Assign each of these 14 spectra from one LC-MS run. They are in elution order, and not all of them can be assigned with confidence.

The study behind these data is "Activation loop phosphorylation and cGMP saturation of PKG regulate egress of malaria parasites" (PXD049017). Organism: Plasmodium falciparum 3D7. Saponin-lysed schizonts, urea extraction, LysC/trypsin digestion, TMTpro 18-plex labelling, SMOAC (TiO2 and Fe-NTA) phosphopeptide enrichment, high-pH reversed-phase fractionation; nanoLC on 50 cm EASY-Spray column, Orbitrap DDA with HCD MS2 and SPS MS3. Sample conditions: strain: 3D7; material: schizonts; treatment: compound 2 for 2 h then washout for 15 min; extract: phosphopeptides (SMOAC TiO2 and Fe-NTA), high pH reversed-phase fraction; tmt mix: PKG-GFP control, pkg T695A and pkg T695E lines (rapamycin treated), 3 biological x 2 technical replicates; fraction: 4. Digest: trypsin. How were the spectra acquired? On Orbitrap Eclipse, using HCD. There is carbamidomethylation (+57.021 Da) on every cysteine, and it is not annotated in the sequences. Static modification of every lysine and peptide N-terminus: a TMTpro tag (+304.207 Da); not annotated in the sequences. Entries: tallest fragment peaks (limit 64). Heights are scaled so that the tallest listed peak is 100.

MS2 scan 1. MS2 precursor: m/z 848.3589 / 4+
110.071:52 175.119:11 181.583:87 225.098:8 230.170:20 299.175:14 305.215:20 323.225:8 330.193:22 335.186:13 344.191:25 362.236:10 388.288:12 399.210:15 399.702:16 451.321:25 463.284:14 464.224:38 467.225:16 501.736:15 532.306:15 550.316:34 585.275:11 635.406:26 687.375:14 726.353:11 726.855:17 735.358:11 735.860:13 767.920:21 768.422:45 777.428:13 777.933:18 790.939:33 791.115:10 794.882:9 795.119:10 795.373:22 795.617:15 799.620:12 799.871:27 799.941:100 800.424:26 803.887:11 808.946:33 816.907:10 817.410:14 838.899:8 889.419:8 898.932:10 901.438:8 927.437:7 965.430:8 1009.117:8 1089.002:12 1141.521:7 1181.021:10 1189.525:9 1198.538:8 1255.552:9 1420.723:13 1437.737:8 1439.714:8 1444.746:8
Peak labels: y(1) = 175.119, y(3) = 399.210, y(5) = 585.275, y(7)++ = 399.702, y(8) = 927.437, y(8)++ = 464.224, y(14)++ = 735.358, y(15)++ = 803.887, b(1) = 362.236, b(2) = 463.284, b(3) = 550.316, b(4) = 687.375, b(4)++ = 344.191, b(6)++ = 467.225, y(14)-H2O++ = 726.353, y(15)-H2O++ = 794.882, y(15)-NH3++ = 795.373, y(16)-NH3++ = 838.899, y(17)-NH3++ = 889.419, b(3)-H2O = 532.306, b(4)-H2O++ = 335.186, b(7)-H3PO4++ = 501.736, imm(H) = 110.071, whole tag = 305.215, y(14)-H2O++ isotope = 726.855, y(14)++ isotope = 735.860
Top candidate: GTSHMDS(ph)S(ph)SNQTSHGVISADEGRGEHSR
Confidence in the match: very low
Other possibilities: GTSHMDS(ph)SSNQTS(ph)HGVISADEGRGEHSR [very low]; GTSHMDS(ph)SS(ph)NQTSHGVISADEGRGEHSR [very low]; GTSHMDS(ph)SSNQTSHGVIS(ph)ADEGRGEHSR [very low]
Too few site-determining ions to place the modification firmly.

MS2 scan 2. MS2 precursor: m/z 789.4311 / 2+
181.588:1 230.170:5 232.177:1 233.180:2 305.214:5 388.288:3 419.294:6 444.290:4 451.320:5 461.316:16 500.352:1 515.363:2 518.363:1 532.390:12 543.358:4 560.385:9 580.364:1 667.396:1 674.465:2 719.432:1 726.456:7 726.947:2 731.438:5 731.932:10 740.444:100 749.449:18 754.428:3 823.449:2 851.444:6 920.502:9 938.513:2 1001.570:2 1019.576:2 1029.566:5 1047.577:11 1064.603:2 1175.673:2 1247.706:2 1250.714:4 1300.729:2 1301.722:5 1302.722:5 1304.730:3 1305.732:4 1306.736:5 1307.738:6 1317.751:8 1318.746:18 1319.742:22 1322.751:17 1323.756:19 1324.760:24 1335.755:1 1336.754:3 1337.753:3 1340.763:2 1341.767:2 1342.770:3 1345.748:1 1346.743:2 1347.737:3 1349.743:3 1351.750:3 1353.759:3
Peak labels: y(1) = 451.320, y(2) = 580.364, y(3) = 667.396, y(4) = 754.428, b(1) = 461.316, b(2) = 560.385, y(5)-H3PO4 = 823.449, y(6)-H3PO4 = 920.502, y(7)-H3PO4 = 1019.576, b(2)-NH3 = 543.358, b(4)-H3PO4 = 726.456, b(7)-H3PO4 = 1029.566, a(2) = 532.390, p-H3PO4++ = 740.444, whole tag = 305.214
Top candidate: RVPS(ph)SSEK
Confidence in the match: very high
Formula: C52[13C]14H115N14[15N]4O23P
Calculated monoisotopic mass: 1576.8471 Da

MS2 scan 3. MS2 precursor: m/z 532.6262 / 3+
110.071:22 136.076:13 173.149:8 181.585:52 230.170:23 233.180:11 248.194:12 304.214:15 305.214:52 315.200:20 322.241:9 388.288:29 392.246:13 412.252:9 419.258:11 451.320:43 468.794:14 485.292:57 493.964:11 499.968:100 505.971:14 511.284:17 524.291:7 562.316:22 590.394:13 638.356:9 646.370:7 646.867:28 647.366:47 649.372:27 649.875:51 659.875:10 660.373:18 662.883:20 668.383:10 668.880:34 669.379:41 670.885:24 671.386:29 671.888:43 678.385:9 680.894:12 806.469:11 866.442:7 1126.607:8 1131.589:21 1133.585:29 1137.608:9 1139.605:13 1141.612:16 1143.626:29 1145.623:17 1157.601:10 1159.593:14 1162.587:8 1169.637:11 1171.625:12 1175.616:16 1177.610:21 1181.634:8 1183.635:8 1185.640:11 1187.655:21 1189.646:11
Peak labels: y(1) = 451.320, y(2)++ = 304.214, y(4)++ = 412.252, y(5)++ = 468.794, b(1) = 392.246, y(2)-NH3 = 590.394, y(4)-NH3 = 806.469, b(3)-H3PO4 = 562.316, b(7)-H3PO4++ = 524.291, p-H3PO4+++ = 499.968, whole tag = 305.214
Top candidate: ST(ph)SISERK
Confidence in the match: low
Other possibilities: STS(ph)ISERK [low]
Too few site-determining ions to place the modification firmly.

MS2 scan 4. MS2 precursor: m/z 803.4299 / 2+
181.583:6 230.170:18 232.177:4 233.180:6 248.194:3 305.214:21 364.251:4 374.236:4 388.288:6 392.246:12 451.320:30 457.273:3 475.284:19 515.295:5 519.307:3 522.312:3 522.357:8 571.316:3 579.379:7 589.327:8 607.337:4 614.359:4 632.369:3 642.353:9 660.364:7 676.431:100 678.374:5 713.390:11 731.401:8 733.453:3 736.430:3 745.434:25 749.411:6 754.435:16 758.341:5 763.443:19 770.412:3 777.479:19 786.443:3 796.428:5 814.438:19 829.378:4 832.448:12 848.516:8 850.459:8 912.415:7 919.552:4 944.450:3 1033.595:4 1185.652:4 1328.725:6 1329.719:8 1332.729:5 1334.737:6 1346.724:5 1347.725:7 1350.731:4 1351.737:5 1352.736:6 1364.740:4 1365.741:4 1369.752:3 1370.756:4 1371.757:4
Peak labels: y(1) = 451.320, y(2) = 522.357, y(3) = 579.379, y(4) = 676.431, y(5) = 777.479, y(6) = 848.516, y(7) = 919.552, y(8) = 1033.595, b(1) = 392.246, b(4) = 758.341, b(5) = 829.378, b(2)-H3PO4 = 475.284, b(3)-H3PO4 = 589.327, b(4)-H3PO4 = 660.364, b(5)-H3PO4 = 731.401, b(6)-H3PO4 = 832.448, b(6)-H2O = 912.415, a(1) = 364.251, p-H3PO4++ = 754.435, whole tag = 305.214
Top candidate: ST(ph)NAATPGAK
Confidence in the match: high
Other possibilities: S(ph)TNAATPGAK [very low]
Too few site-determining ions to place the modification firmly.
Formula: C53[13C]14H115N14[15N]4O24P
Calculated monoisotopic mass: 1604.8420 Da

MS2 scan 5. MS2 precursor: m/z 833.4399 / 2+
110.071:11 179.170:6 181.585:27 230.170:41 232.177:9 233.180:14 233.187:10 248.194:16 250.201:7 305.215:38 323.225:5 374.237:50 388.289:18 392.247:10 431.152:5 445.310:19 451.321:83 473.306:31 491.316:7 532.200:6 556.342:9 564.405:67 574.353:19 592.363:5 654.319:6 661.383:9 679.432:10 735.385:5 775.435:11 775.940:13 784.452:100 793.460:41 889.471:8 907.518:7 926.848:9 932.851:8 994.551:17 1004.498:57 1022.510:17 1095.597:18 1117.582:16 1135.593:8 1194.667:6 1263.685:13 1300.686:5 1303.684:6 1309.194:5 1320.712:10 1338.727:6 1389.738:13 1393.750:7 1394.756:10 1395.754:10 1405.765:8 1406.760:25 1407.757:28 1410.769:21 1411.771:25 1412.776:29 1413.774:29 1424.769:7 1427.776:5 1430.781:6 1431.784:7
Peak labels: y(1) = 451.321, y(2) = 564.405, y(3) = 679.432, y(5) = 907.518, y(6) = 994.551, y(7) = 1095.597, y(8) = 1194.667, b(2)-H3PO4 = 473.306, b(3)-H3PO4 = 574.353, b(3)-H2O = 654.319, b(4)-H3PO4 = 661.383, b(5)-H3PO4 = 775.435, b(6)-H3PO4 = 889.471, b(7)-H3PO4 = 1004.498, b(8)-H3PO4 = 1117.582, p-H3PO4++ = 784.452, internal SNND = 431.152, whole tag = 305.215
Top candidate: S(ph)VTSNNDIK
Confidence in the match: very high
Formula: C55[13C]14H119N14[15N]4O26P
Calculated monoisotopic mass: 1664.8632 Da

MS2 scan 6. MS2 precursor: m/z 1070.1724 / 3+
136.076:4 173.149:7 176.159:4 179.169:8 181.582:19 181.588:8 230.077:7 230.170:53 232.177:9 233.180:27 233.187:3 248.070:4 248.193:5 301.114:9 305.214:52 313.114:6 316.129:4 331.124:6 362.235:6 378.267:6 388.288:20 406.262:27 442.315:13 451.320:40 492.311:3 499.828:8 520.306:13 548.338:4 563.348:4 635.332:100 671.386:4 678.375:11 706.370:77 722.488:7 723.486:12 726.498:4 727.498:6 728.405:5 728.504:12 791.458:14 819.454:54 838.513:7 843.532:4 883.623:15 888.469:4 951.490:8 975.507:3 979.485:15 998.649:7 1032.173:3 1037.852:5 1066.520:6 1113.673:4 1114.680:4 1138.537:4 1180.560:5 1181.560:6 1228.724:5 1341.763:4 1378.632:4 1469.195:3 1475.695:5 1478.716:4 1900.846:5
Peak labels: y(1) = 451.320, y(2) = 883.623, y(2)++ = 442.315, y(3) = 998.649, y(3)++ = 499.828, y(4) = 1113.673, y(6) = 1341.763, y(6)++ = 671.386, y(7)++ = 728.405, b(1) = 406.262, b(2) = 520.306, b(3) = 635.332, b(4) = 706.370, b(5) = 819.454, b(6) = 979.485, b(7) = 1066.520, b(8) = 1180.560, y(4)-H2O++ = 548.338, b(10)-H3PO4 = 1378.632, a(1) = 378.267, a(2) = 492.311, a(4) = 678.375, a(5) = 791.458, a(6) = 951.490, internal ND = 230.077, internal CS = 248.070, internal NDA = 301.114, internal SNE-H2O = 313.114, internal SNE = 331.124, imm(Y) = 136.076, whole tag = 305.214, y(4) isotope = 1114.680, b(8) isotope = 1181.560
Top candidate: TNDAICSNES(ph)YNNNNDDKK
Confidence in the match: high
Other possibilities: TNDAICSNESY(ph)NNNNDDKK [very low]
Too few site-determining ions to place the modification firmly.
Formula: C110[13C]21H210N31[15N]6O51PS
Calculated monoisotopic mass: 3207.4961 Da

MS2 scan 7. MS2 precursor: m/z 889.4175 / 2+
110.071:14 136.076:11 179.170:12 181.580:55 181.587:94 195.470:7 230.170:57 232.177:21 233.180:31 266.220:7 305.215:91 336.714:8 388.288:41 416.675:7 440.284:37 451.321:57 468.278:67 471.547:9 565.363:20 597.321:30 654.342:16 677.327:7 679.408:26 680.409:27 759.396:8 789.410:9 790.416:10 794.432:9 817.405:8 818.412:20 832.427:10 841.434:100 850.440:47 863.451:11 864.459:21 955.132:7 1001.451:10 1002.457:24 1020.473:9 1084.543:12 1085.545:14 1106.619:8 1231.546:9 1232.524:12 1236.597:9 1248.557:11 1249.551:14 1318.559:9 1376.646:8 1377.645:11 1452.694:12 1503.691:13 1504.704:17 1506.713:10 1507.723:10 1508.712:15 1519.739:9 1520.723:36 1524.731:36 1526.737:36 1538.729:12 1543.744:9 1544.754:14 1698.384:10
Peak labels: y(1) = 451.321, y(2) = 565.363, y(3) = 679.408, y(4) = 794.432, b(1) = 468.278, b(2) = 597.321, b(3) = 654.342, b(4) = 817.405, y(5)-H3PO4 = 863.451, b(6)-H3PO4 = 1001.451, a(1) = 440.284, a(4) = 789.410, imm(Y) = 136.076, whole tag = 305.215
Top candidate: YEGYS(ph)DNNK
Confidence in the match: very high
Formula: C62[13C]14H115N14[15N]4O28P
Calculated monoisotopic mass: 1776.8217 Da

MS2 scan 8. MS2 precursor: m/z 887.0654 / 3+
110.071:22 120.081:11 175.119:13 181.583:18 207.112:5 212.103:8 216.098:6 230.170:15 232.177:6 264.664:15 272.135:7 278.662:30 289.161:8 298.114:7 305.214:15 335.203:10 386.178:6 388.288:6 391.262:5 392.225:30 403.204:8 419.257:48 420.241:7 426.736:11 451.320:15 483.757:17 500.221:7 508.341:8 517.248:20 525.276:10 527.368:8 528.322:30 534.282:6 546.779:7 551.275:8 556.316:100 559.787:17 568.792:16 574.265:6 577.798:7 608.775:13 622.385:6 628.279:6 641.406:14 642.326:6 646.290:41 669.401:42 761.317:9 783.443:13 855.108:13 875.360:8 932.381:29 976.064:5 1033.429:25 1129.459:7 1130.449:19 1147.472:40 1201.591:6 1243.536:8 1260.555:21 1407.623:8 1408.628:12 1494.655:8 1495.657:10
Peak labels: y(1) = 175.119, y(2) = 289.161, y(3) = 403.204, y(4) = 517.248, y(5) = 646.290, y(6) = 761.317, y(7) = 875.360, y(8) = 932.381, y(9) = 1033.429, y(10) = 1147.472, y(11) = 1260.555, y(12) = 1407.623, y(13) = 1494.655, b(1) = 419.257, b(2) = 556.316, b(2)++ = 278.662, b(3) = 669.401, b(3)++ = 335.203, b(4) = 783.443, b(4)++ = 392.225, y(2)-NH3 = 272.135, y(3)-NH3 = 386.178, y(4)-NH3 = 500.221, y(5)-H2O = 628.279, y(10)-H2O = 1129.459, y(10)-NH3 = 1130.449, y(11)-NH3 = 1243.536, b(5)-H3PO4++ = 426.736, b(6)-H3PO4++ = 483.757, b(7)-H3PO4++ = 534.282, b(7)-H2O++ = 574.265, b(8)-H3PO4++ = 577.798, a(1) = 391.262, a(2) = 528.322, a(3) = 641.406, internal NT = 216.098, imm(H) = 110.071, imm(F) = 120.081, whole tag = 305.214, y(12) isotope = 1408.628, y(13) isotope = 1495.657
Top candidate: NHINS(ph)NTSFLNTGNDENNNR
Confidence in the match: very high
Formula: C98[13C]7H165N34[15N]2O43P
Calculated monoisotopic mass: 2658.1744 Da

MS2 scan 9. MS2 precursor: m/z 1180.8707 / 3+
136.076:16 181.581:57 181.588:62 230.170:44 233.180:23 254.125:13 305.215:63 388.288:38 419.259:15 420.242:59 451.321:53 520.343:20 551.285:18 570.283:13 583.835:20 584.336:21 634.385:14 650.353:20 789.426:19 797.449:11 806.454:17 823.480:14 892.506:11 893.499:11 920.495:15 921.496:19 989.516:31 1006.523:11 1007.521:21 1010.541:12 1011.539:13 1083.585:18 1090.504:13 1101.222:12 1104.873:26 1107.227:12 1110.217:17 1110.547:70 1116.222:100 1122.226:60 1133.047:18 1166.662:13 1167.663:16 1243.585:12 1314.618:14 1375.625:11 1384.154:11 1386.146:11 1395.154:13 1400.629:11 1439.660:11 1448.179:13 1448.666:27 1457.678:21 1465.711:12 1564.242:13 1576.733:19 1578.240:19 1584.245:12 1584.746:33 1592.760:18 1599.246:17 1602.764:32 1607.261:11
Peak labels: y(1) = 451.321, b(1) = 420.242, b(2) = 551.285, b(3) = 650.353, b(4) = 806.454, b(5) = 920.495, y(2)-H3PO4 = 520.343, y(3)-H3PO4 = 634.385, y(4)-H3PO4 = 797.449, y(7)-H3PO4 = 1166.662, y(7)-H3PO4++ = 583.835, b(4)-NH3 = 789.426, b(6)-H3PO4 = 989.516, a(5) = 892.506, imm(Y) = 136.076, whole tag = 305.215, y(7)-H3PO4++ isotope = 584.336, y(7)-H3PO4 isotope = 1167.663
Top candidate: DMVRNS(ph)YNNNNNNNIDVNRYNS(ph)K
Confidence in the match: moderate
Other possibilities: DMVRNSY(ph)NNNNNNNIDVNRYNS(ph)K [very low]
Too few site-determining ions to place the modification firmly.

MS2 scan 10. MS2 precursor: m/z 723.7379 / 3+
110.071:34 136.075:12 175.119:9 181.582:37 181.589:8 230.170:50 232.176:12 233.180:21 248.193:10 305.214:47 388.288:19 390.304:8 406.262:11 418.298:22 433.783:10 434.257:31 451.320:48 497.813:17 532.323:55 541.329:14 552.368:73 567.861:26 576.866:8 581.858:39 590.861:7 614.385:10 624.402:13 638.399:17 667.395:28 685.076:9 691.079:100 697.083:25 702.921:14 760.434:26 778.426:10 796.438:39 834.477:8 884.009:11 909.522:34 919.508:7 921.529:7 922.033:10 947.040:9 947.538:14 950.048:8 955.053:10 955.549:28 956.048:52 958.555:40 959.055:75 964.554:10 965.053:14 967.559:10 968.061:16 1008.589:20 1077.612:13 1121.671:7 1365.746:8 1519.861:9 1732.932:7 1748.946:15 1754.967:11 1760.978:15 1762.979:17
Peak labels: y(1) = 451.320, y(2) = 552.368, y(3) = 667.395, y(4) = 796.438, y(5) = 909.522, y(6) = 1008.589, b(1) = 434.257, b(2)++ = 433.783, b(3)++ = 497.813, y(4)-H2O = 778.426, y(7)-H3PO4 = 1077.612, b(4)-H3PO4++ = 532.323, b(5)-H3PO4++ = 581.858, b(6)-H3PO4++ = 638.399, b(7)-H3PO4++ = 702.921, b(8)-H3PO4 = 1519.861, b(8)-H3PO4++ = 760.434, a(1) = 406.262, p-H3PO4+++ = 691.079, whole tag = 305.214
Top candidate: EKQS(ph)VIEDTK
Confidence in the match: very high
Formula: C73[13C]21H161N16[15N]6O32P
Calculated monoisotopic mass: 2168.1912 Da

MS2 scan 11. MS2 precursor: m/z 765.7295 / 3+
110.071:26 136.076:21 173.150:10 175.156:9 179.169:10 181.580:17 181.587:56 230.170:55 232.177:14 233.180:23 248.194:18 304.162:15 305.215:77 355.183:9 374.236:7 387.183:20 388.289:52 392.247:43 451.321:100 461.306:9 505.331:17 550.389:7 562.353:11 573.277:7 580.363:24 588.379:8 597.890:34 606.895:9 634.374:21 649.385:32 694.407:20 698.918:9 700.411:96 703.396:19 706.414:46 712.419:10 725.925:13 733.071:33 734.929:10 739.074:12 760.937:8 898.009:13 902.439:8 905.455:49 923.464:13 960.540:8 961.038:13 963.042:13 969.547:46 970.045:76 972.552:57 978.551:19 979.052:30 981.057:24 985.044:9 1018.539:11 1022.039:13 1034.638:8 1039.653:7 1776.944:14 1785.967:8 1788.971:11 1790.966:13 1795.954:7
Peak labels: y(1) = 451.321, y(2) = 580.363, b(1) = 392.247, b(2) = 505.331, b(3) = 634.374, y(2)-H2O = 562.353, y(3)-H3PO4 = 649.385, y(5)-H3PO4++ = 597.890, y(7)-H3PO4++ = 698.918, b(4)-H3PO4 = 703.396, b(6)-H3PO4 = 905.455, b(7)-H3PO4 = 1018.539, b(8)-H3PO4++ = 725.925, p-H3PO4+++ = 733.071, whole tag = 305.215
Top candidate: SLES(ph)SDIKS(ph)EK
Confidence in the match: high
Formula: C74[13C]21H164N16[15N]6O37P2
Calculated monoisotopic mass: 2294.1630 Da

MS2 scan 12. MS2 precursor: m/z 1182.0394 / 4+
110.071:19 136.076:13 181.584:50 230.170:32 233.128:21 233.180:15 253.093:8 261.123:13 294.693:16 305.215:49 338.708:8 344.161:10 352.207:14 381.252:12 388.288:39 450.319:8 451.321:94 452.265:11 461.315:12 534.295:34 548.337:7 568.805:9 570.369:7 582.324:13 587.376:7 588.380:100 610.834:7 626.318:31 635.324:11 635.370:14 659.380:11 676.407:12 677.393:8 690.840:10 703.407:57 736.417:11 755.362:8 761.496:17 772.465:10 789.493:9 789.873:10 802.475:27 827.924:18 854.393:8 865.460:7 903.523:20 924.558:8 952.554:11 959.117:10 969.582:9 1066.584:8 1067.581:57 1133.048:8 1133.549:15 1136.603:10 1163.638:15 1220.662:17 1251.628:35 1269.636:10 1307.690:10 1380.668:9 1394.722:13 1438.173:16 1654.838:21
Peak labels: y(1) = 451.321, y(2) = 588.380, y(2)++ = 294.693, y(3) = 703.407, y(3)++ = 352.207, y(4) = 802.475, y(5) = 903.523, y(5)++ = 452.265, y(6) = 1066.584, y(7) = 1163.638, y(7)++ = 582.324, y(8) = 1220.662, y(8)++ = 610.834, y(9) = 1307.690, y(10) = 1394.722, y(12) = 1654.838, y(12)++ = 827.924, b(1) = 461.315, b(3) = 676.407, b(3)++ = 338.708, b(4) = 789.493, b(5) = 952.554, b(6) = 1067.581, b(6)++ = 534.295, y(2)-H2O = 570.369, b(3)-NH3 = 659.380, b(4)-NH3 = 772.465, b(7)-H3PO4 = 1136.603, b(7)-H3PO4++ = 568.805, b(8)-H3PO4 = 1251.628, b(8)-H3PO4++ = 626.318, b(9)-H3PO4 = 1380.668, b(9)-H3PO4++ = 690.840, b(10)-H3PO4++ = 755.362, a(4) = 761.496, a(5) = 924.558, internal PY-CO = 233.128, internal DH = 253.093, internal PY = 261.123, internal KD = 548.337, imm(H) = 110.071, imm(Y) = 136.076, whole tag = 305.215
Top candidate: RTNIYDS(ph)DEESESSEETS(ph)KDPYSSGPYTVDHK
Confidence in the match: very low
Other possibilities: RTNIYDS(ph)DEESESS(ph)EETSKDPYSSGPYTVDHK [very low]; RTNIYDS(ph)DEESES(ph)SEETSKDPYSSGPYTVDHK [very low]; RTNIYDS(ph)DEES(ph)ESSEETSKDPYSSGPYTVDHK [very low]
Too few site-determining ions to place the modification firmly.

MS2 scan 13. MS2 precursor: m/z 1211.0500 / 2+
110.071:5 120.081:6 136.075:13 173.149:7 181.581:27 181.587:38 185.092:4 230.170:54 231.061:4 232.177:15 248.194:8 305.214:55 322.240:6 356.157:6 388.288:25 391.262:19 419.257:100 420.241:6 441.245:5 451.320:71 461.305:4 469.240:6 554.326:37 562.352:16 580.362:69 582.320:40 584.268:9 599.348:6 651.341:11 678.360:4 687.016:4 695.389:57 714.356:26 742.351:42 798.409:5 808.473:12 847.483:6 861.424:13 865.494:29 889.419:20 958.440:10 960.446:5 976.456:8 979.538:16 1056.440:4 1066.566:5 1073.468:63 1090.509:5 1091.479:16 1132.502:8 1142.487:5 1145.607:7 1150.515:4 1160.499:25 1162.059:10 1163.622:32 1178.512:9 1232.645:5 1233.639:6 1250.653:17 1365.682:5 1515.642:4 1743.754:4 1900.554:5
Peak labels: y(1) = 451.320, y(2) = 580.362, y(3) = 695.389, y(4) = 808.473, y(5) = 865.494, y(6) = 979.538, y(7) = 1066.566, y(8) = 1163.622, b(1) = 419.257, b(2) = 582.320, b(3) = 742.351, b(4) = 889.419, b(5) = 976.456, b(6) = 1091.479, y(2)-H2O = 562.352, y(3)-NH3 = 678.360, y(5)-H2O = 847.483, y(8)-H2O = 1145.607, y(9)-H3PO4 = 1232.645, b(5)-H2O = 958.440, b(6)-H2O = 1073.468, b(7)-H3PO4 = 1160.499, b(11)-H3PO4 = 1515.642, b(13)-H3PO4 = 1743.754, a(1) = 391.262, a(2) = 554.326, a(3) = 714.356, a(4) = 861.424, p-H3PO4++ = 1162.059, internal PS = 185.092, internal PSNG = 356.157, internal PSNGI = 469.240, internal PSNGID = 584.268, imm(F) = 120.081, imm(Y) = 136.075, whole tag = 305.214, y(9)-H3PO4 isotope = 1233.639
Top candidate: NYCFSDS(ph)PSNGIDEK
Confidence in the match: moderate
Other possibilities: NYCFS(ph)DSPSNGIDEK [very low]
Too few site-determining ions to place the modification firmly.

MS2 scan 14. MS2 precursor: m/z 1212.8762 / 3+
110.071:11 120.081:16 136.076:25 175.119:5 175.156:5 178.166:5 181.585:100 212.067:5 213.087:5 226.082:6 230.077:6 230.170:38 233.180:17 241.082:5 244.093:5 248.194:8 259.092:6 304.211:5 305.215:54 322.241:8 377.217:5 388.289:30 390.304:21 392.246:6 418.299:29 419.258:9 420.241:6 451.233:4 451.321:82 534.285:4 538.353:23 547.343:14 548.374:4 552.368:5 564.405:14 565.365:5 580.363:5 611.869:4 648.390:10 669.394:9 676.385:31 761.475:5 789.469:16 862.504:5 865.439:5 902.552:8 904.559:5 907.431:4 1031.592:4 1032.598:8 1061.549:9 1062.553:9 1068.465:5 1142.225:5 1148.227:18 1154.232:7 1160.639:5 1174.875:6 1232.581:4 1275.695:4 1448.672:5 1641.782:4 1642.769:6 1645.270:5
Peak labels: y(1) = 451.321, y(2) = 538.353, y(3) = 669.394, y(6) = 1061.549, b(1) = 418.299, b(2) = 547.343, b(3) = 676.385, b(4) = 789.469, b(5) = 902.552, b(6) = 1031.592, b(7) = 1160.639, y(15)-H3PO4++ = 1068.465, a(1) = 390.304, a(3) = 648.390, a(4) = 761.475, imm(H) = 110.071, imm(F) = 120.081, whole tag = 305.215, y(6) isotope = 1062.553
Top candidate: LEEIIEENES(ph)HTERT(ph)EGDNFMMSK
Confidence in the match: low
Other possibilities: LEEIIEENES(ph)HT(ph)ERTEGDNFMMSK [very low]; LEEIIEENESHT(ph)ERT(ph)EGDNFMMSK [very low]
Too few site-determining ions to place the modification firmly.